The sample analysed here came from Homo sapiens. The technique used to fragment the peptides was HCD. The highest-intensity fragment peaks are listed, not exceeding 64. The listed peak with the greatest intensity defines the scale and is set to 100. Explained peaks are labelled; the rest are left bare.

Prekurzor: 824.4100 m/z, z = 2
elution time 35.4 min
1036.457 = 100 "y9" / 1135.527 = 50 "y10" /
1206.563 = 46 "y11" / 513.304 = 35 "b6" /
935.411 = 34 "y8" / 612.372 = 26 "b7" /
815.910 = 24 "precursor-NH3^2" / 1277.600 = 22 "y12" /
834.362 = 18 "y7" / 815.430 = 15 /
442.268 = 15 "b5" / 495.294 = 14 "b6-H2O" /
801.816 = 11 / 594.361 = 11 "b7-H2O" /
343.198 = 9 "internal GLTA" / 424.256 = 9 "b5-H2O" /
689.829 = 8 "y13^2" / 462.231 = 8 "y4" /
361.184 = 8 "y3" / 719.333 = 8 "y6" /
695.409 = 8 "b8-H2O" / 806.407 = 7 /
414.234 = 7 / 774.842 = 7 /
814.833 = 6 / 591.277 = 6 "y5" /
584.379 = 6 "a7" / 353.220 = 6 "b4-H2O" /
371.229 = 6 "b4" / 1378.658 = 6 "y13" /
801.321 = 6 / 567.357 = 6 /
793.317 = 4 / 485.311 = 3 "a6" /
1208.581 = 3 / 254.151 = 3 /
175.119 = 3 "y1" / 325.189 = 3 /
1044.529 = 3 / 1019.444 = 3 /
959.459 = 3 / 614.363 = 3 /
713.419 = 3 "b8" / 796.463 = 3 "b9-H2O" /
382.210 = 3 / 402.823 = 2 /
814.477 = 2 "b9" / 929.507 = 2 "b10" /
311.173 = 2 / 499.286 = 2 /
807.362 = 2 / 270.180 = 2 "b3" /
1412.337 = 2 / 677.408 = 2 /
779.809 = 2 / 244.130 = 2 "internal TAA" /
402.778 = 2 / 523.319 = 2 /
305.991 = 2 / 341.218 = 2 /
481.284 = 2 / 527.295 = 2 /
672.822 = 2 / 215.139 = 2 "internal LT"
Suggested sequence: VGLTAAVTTDQETGER
Probability: 90%
Modifications: none
Monoisotopic mass: 1646.8111 Da
Precursor error: -3.5 ppm
Backbone bonds with an ion: 12 of 15
Protein: DNA replication licensing factor MCM3 (MCM3, P25205)
Position in protein: 376-391
Species: Homo sapiens
Residues whose order the peaks leave open: V1-L3, G14-E15